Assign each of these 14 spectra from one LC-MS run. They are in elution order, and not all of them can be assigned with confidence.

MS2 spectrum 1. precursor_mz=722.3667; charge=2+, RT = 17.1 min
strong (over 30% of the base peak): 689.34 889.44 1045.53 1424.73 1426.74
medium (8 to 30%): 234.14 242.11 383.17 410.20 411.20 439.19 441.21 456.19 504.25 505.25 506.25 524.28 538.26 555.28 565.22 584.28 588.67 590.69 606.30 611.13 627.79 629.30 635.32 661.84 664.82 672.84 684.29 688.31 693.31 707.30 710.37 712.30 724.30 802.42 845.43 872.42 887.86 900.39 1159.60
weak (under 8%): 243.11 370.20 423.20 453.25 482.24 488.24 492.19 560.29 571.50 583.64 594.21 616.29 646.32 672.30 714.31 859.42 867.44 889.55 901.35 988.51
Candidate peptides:
#1 VGQGGGVSIGQGQGSR	near certain, 99%
Mods: none
Cleavages seen: 8 of 15
Protein: Fibroin heavy chain-like isoform X1 (LOC113051950, A0A6P6KLF3)
Precursor neutral mass: 1442.719 Da
Fragment ions:
m/z 889.44: y9+
m/z 689.34: y7+
m/z 1045.53: y11+
m/z 802.42: y8+
m/z 672.84: y15++
m/z 555.28: b7+
m/z 872.42: y9-NH3+
m/z 439.19: b6-NH3+
m/z 504.25: y5+
m/z 1159.60: y13+
m/z 538.26: b7-NH3+
m/z 635.32: y14-H2O++
m/z 243.11: internal GQG
m/z 988.51: y10+
m/z 672.30: y7-NH3+

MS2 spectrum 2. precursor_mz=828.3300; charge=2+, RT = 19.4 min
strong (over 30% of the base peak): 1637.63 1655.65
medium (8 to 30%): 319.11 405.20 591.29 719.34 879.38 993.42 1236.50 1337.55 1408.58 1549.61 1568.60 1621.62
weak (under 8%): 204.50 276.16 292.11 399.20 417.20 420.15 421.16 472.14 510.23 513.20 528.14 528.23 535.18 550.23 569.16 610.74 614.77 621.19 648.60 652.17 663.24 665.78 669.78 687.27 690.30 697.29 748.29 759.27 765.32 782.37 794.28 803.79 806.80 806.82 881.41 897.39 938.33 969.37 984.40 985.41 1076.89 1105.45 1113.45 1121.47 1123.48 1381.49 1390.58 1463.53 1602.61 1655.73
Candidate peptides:
#1 SC(cam)ATDQNC(cam)QWETR	near certain, 99%
Mods: carbamidomethylation on C2 and carbamidomethylation on C8
Cleavages seen: 11 of 12
Precursor neutral mass: 1654.645 Da
Fragment ions:
m/z 1655.65: prec+
m/z 591.29: y4+
m/z 1236.50: y9+
m/z 1408.58: y11+
m/z 993.42: y7+
m/z 405.20: y3+
m/z 319.11: b3+
m/z 719.34: y5+
m/z 1337.55: y10+
m/z 879.38: y6+
m/z 1568.60: y12+
m/z 1390.58: y11-H2O+
m/z 420.15: b4+
m/z 759.27: b7-H2O+
m/z 1121.47: y8+
m/z 1463.53: b12-H2O+
m/z 276.16: y2+
m/z 535.18: b5+
m/z 663.24: b6+

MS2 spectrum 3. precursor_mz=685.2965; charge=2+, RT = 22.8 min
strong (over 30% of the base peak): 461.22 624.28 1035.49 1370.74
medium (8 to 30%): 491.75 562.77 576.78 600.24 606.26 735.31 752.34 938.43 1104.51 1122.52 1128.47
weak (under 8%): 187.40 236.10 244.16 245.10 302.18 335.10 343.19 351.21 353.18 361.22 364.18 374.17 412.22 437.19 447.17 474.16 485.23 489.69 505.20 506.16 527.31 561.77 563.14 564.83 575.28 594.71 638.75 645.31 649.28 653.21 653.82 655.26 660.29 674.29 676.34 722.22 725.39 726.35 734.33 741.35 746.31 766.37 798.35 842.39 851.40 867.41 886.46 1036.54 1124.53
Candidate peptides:
#1 SC(cam)SPSVQYPC(cam)GK	near certain, 99%
Mods: carbamidomethylation on C2 and carbamidomethylation on C10
Cleavages seen: 7 of 11
Precursor neutral mass: 1368.578 Da
Fragment ions:
m/z 1035.49: y9+
m/z 461.22: y4+
m/z 624.28: y5+
m/z 752.34: y6+
m/z 938.43: y8+
m/z 1104.51: y10-H2O+
m/z 1122.52: y10+
m/z 735.31: y6-NH3+
m/z 600.24: b6-H2O+
m/z 851.40: y7+
m/z 575.28: internal PSVQY
m/z 412.22: internal PSVQ
m/z 335.10: b3+
m/z 561.77: y10++
m/z 746.31: b7+

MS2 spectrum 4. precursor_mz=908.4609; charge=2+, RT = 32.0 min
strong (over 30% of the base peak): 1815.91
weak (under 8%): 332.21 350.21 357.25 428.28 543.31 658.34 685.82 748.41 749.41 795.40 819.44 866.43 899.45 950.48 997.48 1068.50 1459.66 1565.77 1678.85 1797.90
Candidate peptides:
#1 HLVANNVAMAHDDAPLK	near certain, 99%
Mods: none
Cleavages seen: 11 of 16
Protein: Vitellogenin-like (LOC113039913, A0A6P6J7D4)
Precursor neutral mass: 1814.907 Da
Fragment ions:
m/z 1815.91: prec+
m/z 1459.66: b14+
m/z 1565.77: y15+
m/z 357.25: y3+
m/z 1678.85: y16+
m/z 350.21: b3+
m/z 899.45: prec-H2O++
m/z 658.34: y6+
m/z 1068.50: y10+
m/z 997.48: y9+
m/z 543.31: y5+
m/z 866.43: y8+
m/z 748.41: b7+
m/z 819.44: b8+
m/z 332.21: b3-H2O+
m/z 795.40: y7+
m/z 950.48: b9+
m/z 428.28: y4+
m/z 685.82: b13-H2O++

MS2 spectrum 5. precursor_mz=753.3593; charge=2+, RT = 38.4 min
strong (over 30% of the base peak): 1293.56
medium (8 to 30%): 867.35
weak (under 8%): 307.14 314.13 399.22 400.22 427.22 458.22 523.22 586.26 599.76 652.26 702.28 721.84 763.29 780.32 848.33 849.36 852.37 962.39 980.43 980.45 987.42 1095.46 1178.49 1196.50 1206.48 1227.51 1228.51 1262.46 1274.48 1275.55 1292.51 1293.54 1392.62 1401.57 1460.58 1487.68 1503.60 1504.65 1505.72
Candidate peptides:
#1 LVPTDISQETDC(cam)K	near certain, 99%
Mods: carbamidomethylation on C12
Cleavages seen: 10 of 12
Protein: Plasminogen (LOC113120498, A0A6P6RM09)
Precursor neutral mass: 1504.704 Da
Fragment ions:
m/z 1293.56: y11+
m/z 867.35: y7+
m/z 1095.46: y9+
m/z 1505.72: prec+
m/z 1275.55: y11-H2O+
m/z 1196.50: y10+
m/z 427.22: internal PTDI
m/z 1392.62: y12+
m/z 314.13: internal PTD
m/z 780.32: y6+
m/z 652.26: y5+
m/z 307.14: y2+
m/z 980.43: y8+
m/z 1178.49: y10-H2O+
m/z 763.29: y6-NH3+
m/z 523.22: y4+

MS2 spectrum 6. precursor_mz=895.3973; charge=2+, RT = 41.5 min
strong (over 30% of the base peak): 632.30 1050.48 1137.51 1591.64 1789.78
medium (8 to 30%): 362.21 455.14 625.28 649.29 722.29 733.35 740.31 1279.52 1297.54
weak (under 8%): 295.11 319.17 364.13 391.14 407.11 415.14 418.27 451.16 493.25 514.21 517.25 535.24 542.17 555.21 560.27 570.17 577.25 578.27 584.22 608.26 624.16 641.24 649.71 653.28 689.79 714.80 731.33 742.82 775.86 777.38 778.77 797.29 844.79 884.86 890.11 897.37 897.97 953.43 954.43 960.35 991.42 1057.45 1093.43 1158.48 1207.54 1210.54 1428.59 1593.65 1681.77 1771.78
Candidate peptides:
#1 VVYMC(cam)SPGYTPSEGSR	near certain, 99%
Mods: carbamidomethylation on C5
Cleavages seen: 10 of 15
Protein: Complement receptor type 1-like (LOC113065832, A0A6P6M9C4)
Precursor neutral mass: 1788.780 Da
Fragment ions:
m/z 1050.48: y10+
m/z 632.30: y6+
m/z 1789.78: prec+
m/z 1137.51: y11+
m/z 1591.64: y14+
m/z 733.35: y7+
m/z 1297.54: y12+
m/z 362.21: b3+
m/z 740.31: b6+
m/z 722.29: b6-H2O+
m/z 1279.52: y12-H2O+
m/z 625.28: a5+
m/z 1428.59: y13+
m/z 653.28: b5+
m/z 714.80: y13++
m/z 953.43: y9+
m/z 1057.45: b9+
m/z 560.27: y11-H2O++
m/z 493.25: b4+
m/z 535.24: y5+
m/z 542.17: internal YMC(cam)S
m/z 319.17: y3+
m/z 1158.48: b10+
m/z 295.11: internal YM

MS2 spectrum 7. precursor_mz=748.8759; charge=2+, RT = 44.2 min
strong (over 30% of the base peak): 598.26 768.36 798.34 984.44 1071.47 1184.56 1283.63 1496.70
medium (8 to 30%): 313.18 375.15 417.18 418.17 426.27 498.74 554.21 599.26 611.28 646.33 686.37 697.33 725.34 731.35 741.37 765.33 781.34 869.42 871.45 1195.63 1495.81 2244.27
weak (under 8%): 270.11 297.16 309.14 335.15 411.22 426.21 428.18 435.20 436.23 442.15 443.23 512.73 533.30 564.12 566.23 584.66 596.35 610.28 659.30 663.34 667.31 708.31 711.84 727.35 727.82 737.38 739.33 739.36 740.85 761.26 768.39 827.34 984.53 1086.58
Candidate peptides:
#1 NVVLSDTAVYQC(cam)K	near certain, 99%
Mods: carbamidomethylation on C12
Cleavages seen: 9 of 12
Protein: Neural cell adhesion molecule L1 (LOC113065522, A0A6P6M7E3)
Precursor neutral mass: 1495.737 Da
Fragment ions:
m/z 1071.47: y9+
m/z 1184.56: y10+
m/z 598.26: y4+
m/z 768.36: y6+
m/z 1283.63: y11+
m/z 984.44: y8+
m/z 697.33: y5+
m/z 869.42: y7+
m/z 418.17: y3-NH3+
m/z 313.18: b3+
m/z 426.27: b4+
m/z 375.15: internal SDTA
m/z 435.20: y3+
m/z 426.21: y7-H2O++

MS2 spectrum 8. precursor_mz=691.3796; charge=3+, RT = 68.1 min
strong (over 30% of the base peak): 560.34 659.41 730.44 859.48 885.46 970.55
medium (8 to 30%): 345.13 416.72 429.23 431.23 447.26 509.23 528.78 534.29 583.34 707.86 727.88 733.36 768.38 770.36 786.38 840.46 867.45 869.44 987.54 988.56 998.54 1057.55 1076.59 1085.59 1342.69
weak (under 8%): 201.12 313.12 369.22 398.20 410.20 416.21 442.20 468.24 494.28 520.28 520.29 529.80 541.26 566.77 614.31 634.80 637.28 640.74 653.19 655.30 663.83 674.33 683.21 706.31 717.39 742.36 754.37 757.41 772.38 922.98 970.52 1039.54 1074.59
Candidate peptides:
#1 VLLQESTGGISQEAVLSNVK	very likely, 90%
Mods: none
Cleavages seen: 9 of 19
Precursor neutral mass: 2071.117 Da
Fragment ions:
m/z 730.44: y7+
m/z 560.34: y5+
m/z 859.48: y8+
m/z 885.46: b9+
m/z 659.41: y6+
m/z 970.55: a10+
m/z 1085.59: b11+
m/z 1057.55: y10-NH3+
m/z 447.26: y4+
m/z 998.54: b10+
m/z 987.54: y9+
m/z 1342.69: b13+
m/z 583.34: b5+
m/z 528.78: y10-H2O++
m/z 867.45: b9-H2O+
m/z 1074.59: y10+
m/z 494.28: y9++
m/z 970.52: y9-NH3+
m/z 201.12: internal IS

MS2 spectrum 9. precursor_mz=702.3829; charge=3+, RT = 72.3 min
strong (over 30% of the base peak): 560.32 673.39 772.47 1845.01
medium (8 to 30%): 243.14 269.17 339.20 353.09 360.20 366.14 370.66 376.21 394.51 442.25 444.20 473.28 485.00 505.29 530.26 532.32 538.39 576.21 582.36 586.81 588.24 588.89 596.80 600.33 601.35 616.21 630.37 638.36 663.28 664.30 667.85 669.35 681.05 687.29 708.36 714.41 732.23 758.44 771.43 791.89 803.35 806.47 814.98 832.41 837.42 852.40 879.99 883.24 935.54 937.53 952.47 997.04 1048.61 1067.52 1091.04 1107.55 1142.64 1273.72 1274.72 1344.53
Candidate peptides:
#1 LM(ox)SEVKKPGSPYVLSLANR	very likely, 90%
Mods: oxidation on M2
Cleavages seen: 8 of 18
Protein: Leukocyte elastase inhibitor (LOC113115652, A0A6P6QZU8)
Precursor neutral mass: 2104.127 Da
Fragment ions:
m/z 1845.01: y17+
m/z 673.39: y6+
m/z 772.47: y7+
m/z 560.32: y5+
m/z 935.54: y8+
m/z 473.28: y4+
m/z 681.05: prec-CH4SO+++
m/z 708.36: b13-NH3++
m/z 806.47: y15-NH3++
m/z 814.98: y15++
m/z 360.20: y3+

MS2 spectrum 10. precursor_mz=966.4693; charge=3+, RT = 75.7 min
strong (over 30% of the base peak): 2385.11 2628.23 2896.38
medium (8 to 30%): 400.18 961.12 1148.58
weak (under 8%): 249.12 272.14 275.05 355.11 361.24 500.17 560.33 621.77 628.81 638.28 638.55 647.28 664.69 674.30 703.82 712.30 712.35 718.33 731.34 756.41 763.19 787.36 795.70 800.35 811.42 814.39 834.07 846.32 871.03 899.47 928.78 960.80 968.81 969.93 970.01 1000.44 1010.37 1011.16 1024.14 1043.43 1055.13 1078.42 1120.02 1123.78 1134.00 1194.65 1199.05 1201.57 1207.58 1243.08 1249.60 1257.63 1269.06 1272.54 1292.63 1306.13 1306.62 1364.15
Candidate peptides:
#1 NGVEIPDSHQTDLAFEQGWQFHLTK	very likely, 90%
Mods: none
Cleavages seen: 6 of 24
Precursor neutral mass: 2896.386 Da
Fragment ions:
m/z 2385.11: y20+
m/z 400.18: b4+
m/z 960.80: prec-NH3+++
m/z 1249.60: y21++
m/z 628.81: y10-NH3++
m/z 969.93: b18++
m/z 361.24: y3+
m/z 647.28: b12++
m/z 703.82: b13++
m/z 638.28: b12-H2O++
m/z 756.41: y6-NH3+
m/z 1269.06: b22++

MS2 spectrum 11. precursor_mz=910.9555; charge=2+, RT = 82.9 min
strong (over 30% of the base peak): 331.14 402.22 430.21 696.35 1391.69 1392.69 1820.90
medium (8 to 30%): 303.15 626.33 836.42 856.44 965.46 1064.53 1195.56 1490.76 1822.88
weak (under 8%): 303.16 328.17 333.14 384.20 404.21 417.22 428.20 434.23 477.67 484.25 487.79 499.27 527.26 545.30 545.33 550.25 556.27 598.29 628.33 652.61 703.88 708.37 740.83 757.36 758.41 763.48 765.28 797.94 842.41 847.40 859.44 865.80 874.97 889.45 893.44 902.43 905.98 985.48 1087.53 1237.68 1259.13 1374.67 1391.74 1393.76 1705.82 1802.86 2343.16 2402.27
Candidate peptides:
#1 C(cam)GLVPVMVEQYIQER	near certain, 99%
Mods: carbamidomethylation on C1
Cleavages seen: 9 of 14
Protein: Serotransferrin (LOC113115492, A0A6P6R004)
Precursor neutral mass: 1819.896 Da
Fragment ions:
m/z 1392.69: y11+ M+1
m/z 1391.69: y11+
m/z 331.14: b3+
m/z 430.21: b4+
m/z 696.35: y11++
m/z 1820.90: prec+
m/z 402.22: a4+
m/z 1490.76: y12+
m/z 1064.53: y8+
m/z 856.44: b8+
m/z 303.15: a3+
m/z 836.42: y6+
m/z 965.46: y7+
m/z 1195.56: y9+
m/z 626.33: b6+
m/z 527.26: b5+
m/z 1374.67: y11-NH3+
m/z 708.37: y5+
m/z 757.36: b7+
m/z 545.30: y4+
m/z 902.43: prec-NH3++
m/z 985.48: b9+
m/z 328.17: internal PVM
m/z 598.29: y9++

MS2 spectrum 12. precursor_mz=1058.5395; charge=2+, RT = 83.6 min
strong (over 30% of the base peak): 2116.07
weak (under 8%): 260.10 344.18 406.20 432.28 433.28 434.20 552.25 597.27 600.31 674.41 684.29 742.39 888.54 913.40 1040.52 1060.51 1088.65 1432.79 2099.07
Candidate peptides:
#1 YGGGVYSTQDSILTLEALTK	very likely, 90%
Mods: none
Cleavages seen: 8 of 19
Protein: Complement C5-like (LOC113080102, A0A6P6NJ04)
Precursor neutral mass: 2115.064 Da
Fragment ions:
m/z 2116.07: prec+
m/z 674.41: y6+
m/z 434.20: b5+
m/z 1088.65: y10+
m/z 406.20: a5+
m/z 1432.79: y13+
m/z 432.28: y4+
m/z 597.27: b6+
m/z 913.40: b9+
m/z 888.54: y8+
m/z 260.10: b3-H2O+
m/z 684.29: b7+

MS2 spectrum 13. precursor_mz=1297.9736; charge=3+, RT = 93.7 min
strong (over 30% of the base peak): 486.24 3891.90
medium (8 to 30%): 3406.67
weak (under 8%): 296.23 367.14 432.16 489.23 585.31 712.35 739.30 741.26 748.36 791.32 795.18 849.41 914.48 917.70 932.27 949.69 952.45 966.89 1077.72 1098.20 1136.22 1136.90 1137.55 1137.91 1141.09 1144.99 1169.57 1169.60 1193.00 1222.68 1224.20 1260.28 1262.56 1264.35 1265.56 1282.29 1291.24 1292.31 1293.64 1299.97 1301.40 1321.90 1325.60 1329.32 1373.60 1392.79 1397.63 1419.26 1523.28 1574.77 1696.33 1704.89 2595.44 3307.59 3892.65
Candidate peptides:
#1 QGLAVQDLKPAVVEVYDYYKPSDSFETTYVPPC(cam)L	toss-up, 60%
#2 other	toss-up, 40%
Precursor neutral mass: 3890.899 Da
Fragment ions:
m/z 3891.90: prec+
m/z 486.24: y4+
m/z 3406.67: b30+
m/z 585.31: y5+
m/z 3307.59: b29+
m/z 849.41: y7+
m/z 712.35: b7+
m/z 1292.31: prec-NH3+++
m/z 952.45: y16++
m/z 748.36: y6+

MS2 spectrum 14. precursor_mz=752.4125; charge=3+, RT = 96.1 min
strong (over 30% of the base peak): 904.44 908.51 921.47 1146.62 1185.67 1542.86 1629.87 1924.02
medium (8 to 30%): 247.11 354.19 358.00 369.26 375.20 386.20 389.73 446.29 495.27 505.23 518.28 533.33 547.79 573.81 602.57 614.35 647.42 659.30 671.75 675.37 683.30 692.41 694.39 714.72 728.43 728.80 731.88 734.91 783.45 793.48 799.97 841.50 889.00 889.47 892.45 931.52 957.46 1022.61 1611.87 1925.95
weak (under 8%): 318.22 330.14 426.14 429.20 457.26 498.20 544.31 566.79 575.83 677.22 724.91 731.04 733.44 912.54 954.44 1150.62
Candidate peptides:
#1 GSHLVVVNDLAELDFLSSIVK	very likely, 90%
Mods: none
Cleavages seen: 7 of 20
Protein: C-type lectin domain family 4 member E-like (LOC113093780, A0A6P6P228)
Precursor neutral mass: 2254.216 Da
Fragment ions:
m/z 921.47: b9+
m/z 908.51: y8+
m/z 904.44: b9-NH3+
m/z 692.41: b7+
m/z 793.48: y7+
m/z 533.33: y5+
m/z 505.23: internal ELDF
m/z 731.88: b14++
m/z 446.29: y4+
m/z 1150.62: y10+

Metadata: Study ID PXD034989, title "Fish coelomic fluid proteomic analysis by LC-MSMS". The proteins underwent trypsin digestion. For these measurements the instrument was timsTOF Pro.